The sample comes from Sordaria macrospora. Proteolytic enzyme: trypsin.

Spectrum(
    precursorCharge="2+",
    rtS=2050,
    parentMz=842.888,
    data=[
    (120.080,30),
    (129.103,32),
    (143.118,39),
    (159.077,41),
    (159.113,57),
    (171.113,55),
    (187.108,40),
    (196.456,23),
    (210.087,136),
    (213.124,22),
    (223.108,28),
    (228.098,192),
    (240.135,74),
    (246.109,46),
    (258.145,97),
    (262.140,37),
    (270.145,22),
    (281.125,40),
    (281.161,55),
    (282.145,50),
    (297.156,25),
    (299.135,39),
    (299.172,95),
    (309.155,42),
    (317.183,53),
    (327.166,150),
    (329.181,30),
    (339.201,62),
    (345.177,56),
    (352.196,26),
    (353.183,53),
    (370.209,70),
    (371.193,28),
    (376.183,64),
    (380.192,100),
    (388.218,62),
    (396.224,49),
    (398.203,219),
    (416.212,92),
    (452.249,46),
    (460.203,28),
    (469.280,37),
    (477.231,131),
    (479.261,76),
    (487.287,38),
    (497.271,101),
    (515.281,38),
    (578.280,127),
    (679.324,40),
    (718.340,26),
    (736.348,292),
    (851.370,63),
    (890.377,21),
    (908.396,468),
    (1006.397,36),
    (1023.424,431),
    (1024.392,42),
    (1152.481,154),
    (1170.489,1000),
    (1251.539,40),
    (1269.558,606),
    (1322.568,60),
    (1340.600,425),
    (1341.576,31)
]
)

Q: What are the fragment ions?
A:
  1170.489 y11
  1269.558 y12
  908.396 y9
  1023.424 y10
  1340.600 y13
  736.348 y7
  398.203 b5-H2O
  228.098 b3-H2O
  1152.481 y11-H2O
  327.166 b4-H2O
  477.231 y4
  578.280 y5
  497.271 b6-H2O
  258.145 int(SVA)
  416.212 b5
  240.135 int(SVA-H2O)
  376.183 y3
  851.370 y8
  388.218 a5
  159.113 int(SV-CO)
  345.177 b4
  171.113 int(VA)
  317.183 a4
  246.109 b3
  159.077 b2
  1251.539 y12-H2O
  679.324 y6
  187.108 int(SV)
  143.118 int(VA-CO)
  487.287 a6
  515.281 b6
  262.140 y2
  1006.397 y10-NH3
  129.103 y1-H2O
  120.080 F immonium
  460.203 y4-NH3
  718.340 y7-H2O
  890.377 y9-H2O

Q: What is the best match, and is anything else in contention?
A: GTSVAVFDGDGTTTNDK (almost certain, 99%)